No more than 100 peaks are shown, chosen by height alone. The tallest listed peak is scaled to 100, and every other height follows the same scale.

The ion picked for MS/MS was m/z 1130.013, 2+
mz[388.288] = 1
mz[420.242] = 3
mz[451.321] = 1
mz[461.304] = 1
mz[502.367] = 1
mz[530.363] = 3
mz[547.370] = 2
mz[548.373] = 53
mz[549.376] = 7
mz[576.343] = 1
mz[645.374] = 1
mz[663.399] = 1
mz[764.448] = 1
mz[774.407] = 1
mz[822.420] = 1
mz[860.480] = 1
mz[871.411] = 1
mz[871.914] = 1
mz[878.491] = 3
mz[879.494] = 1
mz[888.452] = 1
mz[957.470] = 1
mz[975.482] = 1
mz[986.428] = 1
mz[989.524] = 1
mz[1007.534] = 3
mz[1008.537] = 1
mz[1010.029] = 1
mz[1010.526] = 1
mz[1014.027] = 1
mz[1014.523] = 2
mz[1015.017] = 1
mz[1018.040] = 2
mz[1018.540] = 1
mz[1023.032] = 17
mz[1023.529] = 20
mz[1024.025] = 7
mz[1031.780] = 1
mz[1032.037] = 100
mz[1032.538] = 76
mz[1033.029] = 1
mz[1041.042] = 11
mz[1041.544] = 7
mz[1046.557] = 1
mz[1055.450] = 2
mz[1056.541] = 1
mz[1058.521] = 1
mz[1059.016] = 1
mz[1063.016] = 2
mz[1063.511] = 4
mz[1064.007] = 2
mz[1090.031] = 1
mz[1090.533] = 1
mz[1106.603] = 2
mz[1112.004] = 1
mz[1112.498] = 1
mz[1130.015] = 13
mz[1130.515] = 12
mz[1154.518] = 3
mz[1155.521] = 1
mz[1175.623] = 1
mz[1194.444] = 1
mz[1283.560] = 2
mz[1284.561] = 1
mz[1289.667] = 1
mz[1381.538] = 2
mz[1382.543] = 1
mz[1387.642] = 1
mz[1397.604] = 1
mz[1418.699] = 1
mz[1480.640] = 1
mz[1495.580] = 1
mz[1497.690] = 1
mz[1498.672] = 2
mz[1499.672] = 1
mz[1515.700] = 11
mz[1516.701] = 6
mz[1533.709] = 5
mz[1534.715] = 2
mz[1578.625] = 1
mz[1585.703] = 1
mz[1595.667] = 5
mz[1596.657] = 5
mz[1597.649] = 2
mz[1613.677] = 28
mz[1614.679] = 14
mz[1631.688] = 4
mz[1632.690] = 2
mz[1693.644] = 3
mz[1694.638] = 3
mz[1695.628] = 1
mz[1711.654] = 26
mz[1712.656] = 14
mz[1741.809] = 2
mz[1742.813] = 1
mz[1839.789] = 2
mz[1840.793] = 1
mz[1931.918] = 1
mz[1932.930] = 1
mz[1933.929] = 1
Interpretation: [TMTpro]-DRS[Phospho]ENS[Phospho]VENTDPK[TMTpro] - 0.99
Mods: a TMTpro tag on the N-terminus, phosphorylation on S3, phosphorylation on S6 and a TMTpro tag on K13
Calculated mass: 2258.0114 Da
Intensity explained: 41%
Bond coverage: 11 of 12
Protein match: Nucleosome assembly protein (PF3D7_0919000, Q8I2W3)
Protein positions: 4-16
Measured neutral mass: 2258.011 Da
Interpreted peaks: {"451.321": "y1", "548.373": "y2", "663.399": "y3", "764.448": "y4", "878.491": "y5", "1007.534": "y6", "1106.603": "y7", "1387.642": "y9", "1839.789": "y12", "420.242": "b1", "576.343": "b2", "986.428": "b5", "1381.538": "b8", "1495.580": "b9", "1711.654": "b11", "530.363": "y2-H2O", "860.480": "y5-H2O", "989.524": "y6-H2O", "1175.623": "y8-H3PO4", "1289.667": "y9-H3PO4", "1418.699": "y10-H3PO4", "1585.703": "y11-H3PO4", "1741.809": "y12-H3PO4", "871.411": "y12-H3PO4++", "774.407": "b4-H3PO4", "888.452": "b5-H3PO4", "1055.450": "b6-H3PO4", "1154.518": "b7-H3PO4", "1283.560": "b8-H3PO4", "1397.604": "b9-H3PO4", "1578.625": "b10-H2O", "1613.677": "b11-H3PO4", "1693.644": "b11-H2O", "1130.015": "precursor++", "549.376": "y2 M+1", "871.914": "y12-H3PO4++ M+1", "879.494": "y5 M+1", "1008.537": "y6 M+1", "1130.515": "precursor++ M+1", "1155.521": "b7-H3PO4 M+1", "1284.561": "b8-H3PO4 M+1", "1382.543": "b8 M+1", "1614.679": "b11-H3PO4 M+1", "1694.638": "b11-H2O M+1", "1695.628": "b11-H2O M+2", "1712.656": "b11 M+1", "1742.813": "y12-H3PO4 M+1", "1840.793": "y12 M+1"}

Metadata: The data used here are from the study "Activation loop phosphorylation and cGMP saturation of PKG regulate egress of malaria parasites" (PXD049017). Organism(s): Plasmodium falciparum 3D7. Conditions of this sample: strain: 3D7; material: schizonts; treatment: compound 2 for 2 h then washout for 15 min; extract: phosphopeptides (SMOAC TiO2 and Fe-NTA), high pH reversed-phase fraction; tmt mix: PKG-GFP control, pkg T695A and pkg T695E lines (rapamycin treated), 3 biological x 2 technical replicates; fraction: 4. Enzyme: trypsin. Mass spectrometer Orbitrap Eclipse, fragmentation CID.